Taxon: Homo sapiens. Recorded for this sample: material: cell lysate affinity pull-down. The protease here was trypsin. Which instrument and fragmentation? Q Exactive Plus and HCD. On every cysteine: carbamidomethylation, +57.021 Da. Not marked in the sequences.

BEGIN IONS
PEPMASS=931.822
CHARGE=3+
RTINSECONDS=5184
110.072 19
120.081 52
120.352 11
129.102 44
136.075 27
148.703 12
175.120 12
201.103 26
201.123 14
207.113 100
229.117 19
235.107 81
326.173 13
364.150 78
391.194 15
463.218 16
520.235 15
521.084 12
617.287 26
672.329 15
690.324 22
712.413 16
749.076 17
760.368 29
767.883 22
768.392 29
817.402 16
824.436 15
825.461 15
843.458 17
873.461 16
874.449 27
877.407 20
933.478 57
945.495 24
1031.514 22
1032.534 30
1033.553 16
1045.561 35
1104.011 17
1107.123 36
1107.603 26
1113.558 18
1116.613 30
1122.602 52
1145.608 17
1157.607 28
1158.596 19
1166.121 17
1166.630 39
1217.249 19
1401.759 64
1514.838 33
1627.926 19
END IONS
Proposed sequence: SFEVSPDGSFLLIN[Deamidated]GIAGYLHLLAMK
Confidence: 85%
PTMs: deamidation on N14 | Chemical formula: C130H201N29O37S | Monoisotopic mass: 2792.4459 Da | Share of listed intensity explained: 50% | Bond coverage: 9 of 25 | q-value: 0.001 | From protein: U3 small nucleolar RNA-associated protein 18 homolog (UTP18, Q9Y5J1) | Residues whose order the peaks leave open: S1-F2, P6-L11, N14-I16, A17-L20, H21-K26
What each peak is:
* 712.413 = y6
* 1116.613 = y10
* 1401.759 = y13
* 1514.838 = y14
* 1627.926 = y15
* 1122.602 = y21²⁺
* 1166.121 = y22²⁺
* 235.107 = b2
* 364.150 = b3
* 463.218 = b4
* 129.102 = y1-H2O
* 207.113 = a2
* 201.123 = internal EV-CO
* 229.117 = internal EV
* 617.287 = internal PDGSFL
* 110.072 = immonium H
* 120.081 = immonium F
* 136.075 = immonium Y
* 1166.630 = y22²⁺+i